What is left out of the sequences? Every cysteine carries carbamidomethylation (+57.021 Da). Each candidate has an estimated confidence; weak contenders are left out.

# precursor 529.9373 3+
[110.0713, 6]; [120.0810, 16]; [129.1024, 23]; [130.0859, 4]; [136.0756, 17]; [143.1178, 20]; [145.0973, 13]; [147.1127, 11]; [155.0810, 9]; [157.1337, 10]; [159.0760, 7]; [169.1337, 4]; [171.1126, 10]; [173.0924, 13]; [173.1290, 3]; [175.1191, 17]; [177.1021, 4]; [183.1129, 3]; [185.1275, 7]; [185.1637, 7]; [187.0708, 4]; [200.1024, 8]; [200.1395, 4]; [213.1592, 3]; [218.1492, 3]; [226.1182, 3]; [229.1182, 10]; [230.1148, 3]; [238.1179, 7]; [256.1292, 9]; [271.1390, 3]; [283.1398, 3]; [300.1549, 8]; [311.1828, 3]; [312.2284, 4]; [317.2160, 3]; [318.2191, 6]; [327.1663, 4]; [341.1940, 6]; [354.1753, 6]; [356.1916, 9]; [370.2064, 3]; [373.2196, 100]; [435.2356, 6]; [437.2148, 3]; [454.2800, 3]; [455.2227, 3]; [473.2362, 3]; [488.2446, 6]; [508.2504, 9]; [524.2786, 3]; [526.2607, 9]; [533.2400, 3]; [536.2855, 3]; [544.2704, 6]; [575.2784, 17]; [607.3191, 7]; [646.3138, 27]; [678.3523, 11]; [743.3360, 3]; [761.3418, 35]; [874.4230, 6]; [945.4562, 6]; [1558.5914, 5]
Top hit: ATTAGAAVALDASDPTR
Confidence: confident, 99%
Elemental formula: C65H110N20O26
Monoisotopic mass: 1586.7900 Da
Precursor error: +0.0 ppm
Bond coverage: 11 of 16
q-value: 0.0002
Source protein: Eukaryotic translation initiation factor 3 subunit J (HCR1, A0A2J8DPJ3)
Order not shown by the fragments: A1-T2, T3-A6, P15-T16
Peaks accounted for: 143.12 -> AV-CO internal | 145.10 -> a2 | 155.08 -> b2-H2O | 157.13 -> AL-CO internal | 159.08 -> AS internal | 171.11 -> AV internal | 173.09 -> b2 | 175.12 -> y1 | 185.13 -> AL internal | 187.07 -> DA internal | 200.10 -> AGA internal | 229.12 -> LD internal | 230.11 -> TAG internal | 256.13 -> b3-H2O | 271.14 -> AGAA internal | 300.15 -> ALD internal | 327.17 -> b4-H2O | 356.19 -> y3-NH3 | 373.22 -> y3 | 455.22 -> b6-H2O | 473.24 -> b6 | 488.24 -> y4 | 526.26 -> b7-H2O | 544.27 -> b7 | 575.28 -> y5 | 646.31 -> y6 | 743.34 -> y7-H2O | 761.34 -> y7 | 874.42 -> y8 | 945.46 -> y9

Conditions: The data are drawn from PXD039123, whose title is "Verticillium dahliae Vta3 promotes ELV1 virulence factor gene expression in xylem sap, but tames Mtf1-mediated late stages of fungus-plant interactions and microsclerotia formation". Source organism: Verticillium dahliae JR2. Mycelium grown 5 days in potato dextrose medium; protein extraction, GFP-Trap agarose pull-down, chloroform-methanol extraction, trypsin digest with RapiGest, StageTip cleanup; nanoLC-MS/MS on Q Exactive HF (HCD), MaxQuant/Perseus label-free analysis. Cleaved with trypsin. The measurements were made on Q Exactive HF. Charge deconvolution was applied to those fragments whose charge was readable.